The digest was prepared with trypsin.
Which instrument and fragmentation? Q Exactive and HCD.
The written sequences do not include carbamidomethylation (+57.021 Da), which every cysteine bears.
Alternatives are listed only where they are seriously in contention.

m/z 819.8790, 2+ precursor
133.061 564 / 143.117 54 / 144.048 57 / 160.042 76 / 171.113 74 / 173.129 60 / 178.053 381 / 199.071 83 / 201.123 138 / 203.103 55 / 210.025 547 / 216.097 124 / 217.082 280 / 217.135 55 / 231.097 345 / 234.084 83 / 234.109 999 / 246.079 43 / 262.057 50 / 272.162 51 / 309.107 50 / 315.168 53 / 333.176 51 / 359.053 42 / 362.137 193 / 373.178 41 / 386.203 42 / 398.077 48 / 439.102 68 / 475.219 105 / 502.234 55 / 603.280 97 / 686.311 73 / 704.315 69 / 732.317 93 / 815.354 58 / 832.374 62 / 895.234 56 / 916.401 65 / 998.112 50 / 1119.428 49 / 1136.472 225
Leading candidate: TEMLQETTSDVAVTN
Certainty: firm
PTMs: none
Elemental formula: C66H111N17O29S
Precursor error: -1.2 ppm
Bond coverage: 9 of 14
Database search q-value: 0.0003
Measured neutral mass: 1637.743 Da
Assignments: {"133.061": "y1+", "143.117": "internal VA-CO", "171.113": "internal VA", "173.129": "internal VT-CO", "201.123": "internal VT", "203.103": "a2+", "216.097": "y2-H2O+", "217.082": "y2-NH3+", "231.097": "b2+", "234.109": "y2+", "272.162": "internal AVT", "315.168": "y3-H2O+", "333.176": "y3+", "362.137": "b3+", "386.203": "y4-H2O+", "475.219": "b4+", "502.234": "internal EMLQ", "603.280": "b5+", "732.317": "b6+", "815.354": "b7-H2O+", "916.401": "b8-H2O+", "1136.472": "b10+"}